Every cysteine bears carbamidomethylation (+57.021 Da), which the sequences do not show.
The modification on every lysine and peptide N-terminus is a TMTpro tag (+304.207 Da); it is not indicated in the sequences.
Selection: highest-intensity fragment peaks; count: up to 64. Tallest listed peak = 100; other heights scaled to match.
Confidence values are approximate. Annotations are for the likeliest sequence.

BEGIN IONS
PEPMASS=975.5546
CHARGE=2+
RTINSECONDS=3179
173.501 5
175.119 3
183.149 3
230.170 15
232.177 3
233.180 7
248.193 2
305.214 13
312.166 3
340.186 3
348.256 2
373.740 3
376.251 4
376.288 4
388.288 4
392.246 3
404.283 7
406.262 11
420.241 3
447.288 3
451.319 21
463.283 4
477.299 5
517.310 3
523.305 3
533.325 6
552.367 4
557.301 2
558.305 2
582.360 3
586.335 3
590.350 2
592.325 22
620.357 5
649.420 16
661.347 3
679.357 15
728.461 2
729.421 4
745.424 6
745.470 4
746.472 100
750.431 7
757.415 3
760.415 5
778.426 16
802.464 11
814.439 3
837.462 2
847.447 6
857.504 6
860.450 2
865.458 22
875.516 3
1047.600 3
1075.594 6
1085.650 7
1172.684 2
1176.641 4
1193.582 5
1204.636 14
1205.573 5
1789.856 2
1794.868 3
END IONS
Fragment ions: y1 (451.319) | y2 (552.367) | y3 (649.420) | y4 (746.472) | y5 (875.516) | y7 (1085.650) | y8 (1172.684) | b1 (406.262) | b2 (477.299) | b3 (592.325) | b4 (679.357) | b5 (778.426) | b6 (865.458) | b8 (1075.594) | b9 (1204.636) | y4-H2O (728.461) | y5-H2O (857.504) | b4-H2O (661.347) | b5-H2O (760.415) | b6-H2O (847.447) | a5 (750.431) | a6 (837.462) | a8 (1047.600) | a9 (1176.641) | internal-PLE (340.186) | tag ion (305.214)
Call: TADSVSPLEPPTK - 0.99
Elemental formula: C74[13C]14H146N16[15N]4O28 | Calculated monoisotopic mass: 1949.0967 Da | Precursor mass error: -1.0 ppm | Species: Rattus norvegicus | Observed mass: 1949.095 Da

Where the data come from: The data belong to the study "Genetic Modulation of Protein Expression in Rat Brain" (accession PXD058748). Taxon: Rattus norvegicus. Conditions of this sample: material: whole brain. Digest: trypsin. The spectra come from Orbitrap Fusion, and fragmentation was by HCD.